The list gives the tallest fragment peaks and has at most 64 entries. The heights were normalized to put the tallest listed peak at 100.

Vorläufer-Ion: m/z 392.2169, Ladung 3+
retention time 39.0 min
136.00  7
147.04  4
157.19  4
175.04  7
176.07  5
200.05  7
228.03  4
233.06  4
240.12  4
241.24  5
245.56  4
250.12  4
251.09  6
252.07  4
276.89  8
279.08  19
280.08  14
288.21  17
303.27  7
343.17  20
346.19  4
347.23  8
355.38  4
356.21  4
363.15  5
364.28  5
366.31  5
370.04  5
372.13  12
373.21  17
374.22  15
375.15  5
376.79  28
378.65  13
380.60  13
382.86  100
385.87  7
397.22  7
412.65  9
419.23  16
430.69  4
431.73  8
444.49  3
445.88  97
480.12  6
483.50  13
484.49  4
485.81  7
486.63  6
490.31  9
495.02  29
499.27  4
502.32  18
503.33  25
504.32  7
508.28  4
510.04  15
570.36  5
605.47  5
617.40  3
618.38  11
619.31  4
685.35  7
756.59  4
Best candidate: [Carbamidomethyl]-VRVSADAMLR [80%]; alternatively something else [20%]
Observed mass: 1173.629 Da
Annotated peaks: y1 at 175.04, y2 at 288.21, y3 at 419.23, y4 at 490.31, y5 at 605.47, y5²⁺ at 303.27, y8²⁺ at 431.73, y9²⁺ at 510.04, b4 at 499.27, b5 at 570.36, b6 at 685.35, b6²⁺ at 343.17, b7²⁺ at 378.65, y7-H2O²⁺ at 373.21

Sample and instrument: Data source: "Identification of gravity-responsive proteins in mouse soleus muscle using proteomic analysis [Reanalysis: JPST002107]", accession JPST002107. Organism: Mus musculus. Peptides were produced with trypsin as the protease. Spectra were acquired by CID fragmentation; the instrument was LTQ Orbitrap Elite. Expect fragment mass errors of up to 0.5 m/z.